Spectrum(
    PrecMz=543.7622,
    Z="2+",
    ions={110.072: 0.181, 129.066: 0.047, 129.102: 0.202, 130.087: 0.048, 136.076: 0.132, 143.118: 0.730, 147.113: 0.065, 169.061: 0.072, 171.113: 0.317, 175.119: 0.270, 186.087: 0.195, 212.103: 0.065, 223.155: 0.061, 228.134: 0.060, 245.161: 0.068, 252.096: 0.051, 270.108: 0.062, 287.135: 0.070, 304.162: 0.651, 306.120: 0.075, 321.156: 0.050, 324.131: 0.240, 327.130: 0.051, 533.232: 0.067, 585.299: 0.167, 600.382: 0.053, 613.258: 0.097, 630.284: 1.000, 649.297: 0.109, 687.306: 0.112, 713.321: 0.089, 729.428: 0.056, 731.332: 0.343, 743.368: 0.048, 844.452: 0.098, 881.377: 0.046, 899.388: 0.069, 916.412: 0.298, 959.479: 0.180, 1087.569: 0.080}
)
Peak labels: 143.12 is a2 | 171.11 is b2 | 175.12 is y1 | 186.09 is internal GQ | 212.10 is internal PN | 228.13 is b3 | 287.14 is y2-NH3 | 304.16 is y2 | 327.13 is internal PND | 533.23 is y4 | 613.26 is y5-NH3 | 630.28 is y5 | 713.32 is y6-H2O | 731.33 is y6 | 899.39 is y8-NH3 | 916.41 is y8
Assignment: GLGQTPNDER
Confidence in the match: very high, 99%
Precursor mass error: -0.3 ppm
Explained intensity: 66%
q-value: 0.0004

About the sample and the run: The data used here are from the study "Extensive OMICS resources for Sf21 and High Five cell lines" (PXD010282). Organisms in this study: Spodoptera frugiperda and Trichoplusia ni. Conditions of this sample: strain: Sf21; material: cells; extract: tryptic peptides, high pH reversed-phase prefractionated; method: MaxQuant Andromeda peak list, HCD FTMS. The enzyme used for digestion was trypsin. Fragments with a clear isotope pattern were recalculated as singly charged ions.